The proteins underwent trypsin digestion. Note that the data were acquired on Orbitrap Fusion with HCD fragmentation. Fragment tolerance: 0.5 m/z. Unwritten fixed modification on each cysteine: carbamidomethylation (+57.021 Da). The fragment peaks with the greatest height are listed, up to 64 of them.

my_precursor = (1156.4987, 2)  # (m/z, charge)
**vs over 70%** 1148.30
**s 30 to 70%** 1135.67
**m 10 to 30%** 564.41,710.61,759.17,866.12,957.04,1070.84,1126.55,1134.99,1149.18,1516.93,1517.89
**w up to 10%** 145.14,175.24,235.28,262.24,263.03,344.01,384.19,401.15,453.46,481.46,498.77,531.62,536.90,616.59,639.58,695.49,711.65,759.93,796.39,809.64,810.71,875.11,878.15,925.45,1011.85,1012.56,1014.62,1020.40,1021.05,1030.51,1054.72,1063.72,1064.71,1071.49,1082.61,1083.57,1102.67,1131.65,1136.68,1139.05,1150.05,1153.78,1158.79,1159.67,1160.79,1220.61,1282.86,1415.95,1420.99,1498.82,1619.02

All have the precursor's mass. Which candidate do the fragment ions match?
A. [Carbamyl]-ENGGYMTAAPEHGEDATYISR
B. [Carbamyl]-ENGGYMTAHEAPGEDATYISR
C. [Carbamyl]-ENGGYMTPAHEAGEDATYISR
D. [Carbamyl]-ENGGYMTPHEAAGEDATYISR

Result: D, [Carbamyl]-ENGGYMTPHEAAGEDATYISR. The number of matched b and y ions is 16 for A, 15 for B, 16 for C and 20 for D.

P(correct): 0.90
Fragment annotation:
1135.67 → y11-H2O
1516.93 → y14
710.61 → y6
1517.89 → y14 isotope
1070.84 → y20^2
759.17 → y14^2
564.41 → b5
866.12 → y16-H2O^2
401.15 → b4
262.24 → y2
1159.67 → b10
809.64 → y15^2
1153.78 → y11
711.65 → y6 isotope
384.19 → b4-NH3
695.49 → b6
1012.56 → b9-H2O
1082.61 → y10
1282.86 → y12
1498.82 → y14-H2O
1083.57 → y10 isotope
1030.51 → b9
796.39 → b7
875.11 → y16^2
639.58 → y5
1160.79 → b10 isotope
175.24 → y1
1131.65 → a10